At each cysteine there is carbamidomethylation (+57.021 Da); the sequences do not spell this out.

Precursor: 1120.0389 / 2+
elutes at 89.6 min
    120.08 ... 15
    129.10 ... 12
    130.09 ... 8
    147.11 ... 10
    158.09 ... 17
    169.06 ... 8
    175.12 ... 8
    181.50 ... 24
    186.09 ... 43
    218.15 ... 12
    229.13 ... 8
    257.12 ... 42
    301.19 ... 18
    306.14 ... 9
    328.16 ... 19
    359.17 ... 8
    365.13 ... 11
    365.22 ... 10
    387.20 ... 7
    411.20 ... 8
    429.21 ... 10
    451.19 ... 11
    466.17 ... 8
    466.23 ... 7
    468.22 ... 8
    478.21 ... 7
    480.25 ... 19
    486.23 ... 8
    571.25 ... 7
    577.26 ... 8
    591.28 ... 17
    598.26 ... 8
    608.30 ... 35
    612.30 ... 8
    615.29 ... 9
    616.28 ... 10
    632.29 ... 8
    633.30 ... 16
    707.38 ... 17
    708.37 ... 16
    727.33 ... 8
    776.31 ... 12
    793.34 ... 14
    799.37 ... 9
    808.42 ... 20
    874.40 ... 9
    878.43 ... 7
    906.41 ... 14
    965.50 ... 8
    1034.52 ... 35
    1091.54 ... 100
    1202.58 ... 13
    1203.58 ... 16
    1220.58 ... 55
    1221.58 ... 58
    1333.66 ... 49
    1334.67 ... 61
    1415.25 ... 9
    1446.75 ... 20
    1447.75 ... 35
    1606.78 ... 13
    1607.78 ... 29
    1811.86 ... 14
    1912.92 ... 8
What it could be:
1. NAAATGFCIIEGPETVQDFAK (secure)
Modifications: only the fixed ones
Chemical formula: C98H151N25O33S
Backbone bonds with an ion: 18 of 20
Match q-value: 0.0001
From protein: Uncharacterized protein (KIW84_074752, A0A9D4VUZ6)
Measured neutral mass: 2238.063 Da
Residues the ladder does not order: N1-A2, P13-E14
Explained peaks: 120.08 imm. F; 129.10 y1-H2O; 130.09 y1-NH3; 147.11 y1; 158.09 a2; 169.06 b2-NH3; 186.09 b2; 218.15 y2; 229.13 a3; 257.12 b3; 306.14 int(TGF); 328.16 b4; 365.13 int(GFC); 365.22 y3; 411.20 b5-H2O; 429.21 b5; 468.22 b6-H2O; 480.25 y4; 486.23 b6; 591.28 y5-NH3; 608.30 y5; 615.29 b7-H2O; 616.28 b7-NH3; 633.30 b7; 707.38 y6; 776.31 b8-NH3; 793.34 b8; 808.42 y7; 906.41 b9; 1034.52 y9; 1091.54 y10; 1202.58 y11-H2O; 1203.58 y11-H2O iso1; 1220.58 y11; 1221.58 y11 iso1; 1333.66 y12; 1334.67 y12 iso1; 1446.75 y13; 1447.75 y13 iso1; 1606.78 y14

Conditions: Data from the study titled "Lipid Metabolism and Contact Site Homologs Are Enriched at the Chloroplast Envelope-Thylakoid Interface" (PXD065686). organism=Lathyrus oleraceus. Sample details: material: chloroplast membrane fraction; extract: sucrose gradient membrane fraction, in-gel tryptic digest. Digestion was done with trypsin. Data acquired on Orbitrap Eclipse.